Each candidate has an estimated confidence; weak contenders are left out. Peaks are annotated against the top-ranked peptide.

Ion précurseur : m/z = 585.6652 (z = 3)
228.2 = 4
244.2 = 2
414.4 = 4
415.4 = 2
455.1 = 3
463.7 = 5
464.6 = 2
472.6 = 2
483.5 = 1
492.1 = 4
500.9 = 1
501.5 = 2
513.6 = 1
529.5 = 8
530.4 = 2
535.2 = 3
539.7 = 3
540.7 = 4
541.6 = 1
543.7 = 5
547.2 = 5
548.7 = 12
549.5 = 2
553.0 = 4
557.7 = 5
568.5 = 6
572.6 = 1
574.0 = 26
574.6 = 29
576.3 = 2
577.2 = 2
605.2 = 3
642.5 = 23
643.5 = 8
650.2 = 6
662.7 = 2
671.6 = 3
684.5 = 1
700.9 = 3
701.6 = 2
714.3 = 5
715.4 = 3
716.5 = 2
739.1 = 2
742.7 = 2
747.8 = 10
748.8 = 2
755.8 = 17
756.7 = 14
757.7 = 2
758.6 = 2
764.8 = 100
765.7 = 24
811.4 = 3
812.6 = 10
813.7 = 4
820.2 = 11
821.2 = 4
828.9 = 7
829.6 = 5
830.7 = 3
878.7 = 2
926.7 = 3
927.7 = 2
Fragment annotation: 764.8 is y15++, 642.5 is y6, 548.7 is b11-H2O++, 812.6 is y8, 747.8 is b15-H2O++ or b15-NH3++, 643.5 is y6 13C, 529.5 is y5, 650.2 is y13++, 228.2 is b2, 414.4 is y4, 813.7 is y8 13C, 926.7 is y9, 671.6 is b13++, 530.4 is y5 13C, 244.2 is y2, 927.7 is y9 13C
Ranking:
1. VQTKPGFANGLLDGLPK, probability 0.99
Mods: none | Calculated monoisotopic mass: 1753.9727 Da | Cleavages seen: 8 of 16

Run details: The sample originates from Selaginella moellendorffii. Sample details: run type: fraction series; material: green tissue; extract: native protein extract, size exclusion chromatography; fraction: SEC fraction 05. The proteins had been digested by trypsin. Analysis was carried out on Orbitrap Fusion Lumos. Low-resolution MS/MS; allow 0.5 m/z on fragment masses.